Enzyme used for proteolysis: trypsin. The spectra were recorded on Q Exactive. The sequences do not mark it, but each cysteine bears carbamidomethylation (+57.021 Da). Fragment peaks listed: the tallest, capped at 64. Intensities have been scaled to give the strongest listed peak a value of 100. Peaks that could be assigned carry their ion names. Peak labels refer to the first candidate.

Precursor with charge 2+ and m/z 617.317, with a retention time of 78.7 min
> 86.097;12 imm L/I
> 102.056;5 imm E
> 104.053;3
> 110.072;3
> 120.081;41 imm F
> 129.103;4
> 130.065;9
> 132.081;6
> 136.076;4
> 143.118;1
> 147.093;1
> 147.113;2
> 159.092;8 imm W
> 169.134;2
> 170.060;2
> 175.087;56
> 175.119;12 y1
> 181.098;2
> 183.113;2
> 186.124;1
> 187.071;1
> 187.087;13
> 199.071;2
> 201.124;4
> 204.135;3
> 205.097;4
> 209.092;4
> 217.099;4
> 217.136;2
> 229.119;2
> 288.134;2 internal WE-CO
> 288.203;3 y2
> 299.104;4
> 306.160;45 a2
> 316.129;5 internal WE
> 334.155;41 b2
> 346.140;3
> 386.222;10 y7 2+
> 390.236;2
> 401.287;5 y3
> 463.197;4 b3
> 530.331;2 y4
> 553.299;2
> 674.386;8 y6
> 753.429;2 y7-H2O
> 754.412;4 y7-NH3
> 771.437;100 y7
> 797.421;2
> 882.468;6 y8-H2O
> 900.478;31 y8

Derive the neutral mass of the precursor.
1232.619 Da, found by subtracting 1.00728 from the m/z and multiplying the difference by 2.

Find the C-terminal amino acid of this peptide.
Arginine (R)

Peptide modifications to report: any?
None to report.

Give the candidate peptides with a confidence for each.
FWEPGSEILR
How sure: confident

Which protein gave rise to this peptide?
Glutathione S-transferase, N-terminal domain (Pden_2289, A1B4D6), residues 65 to 74.

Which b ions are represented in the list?
b2 and b3.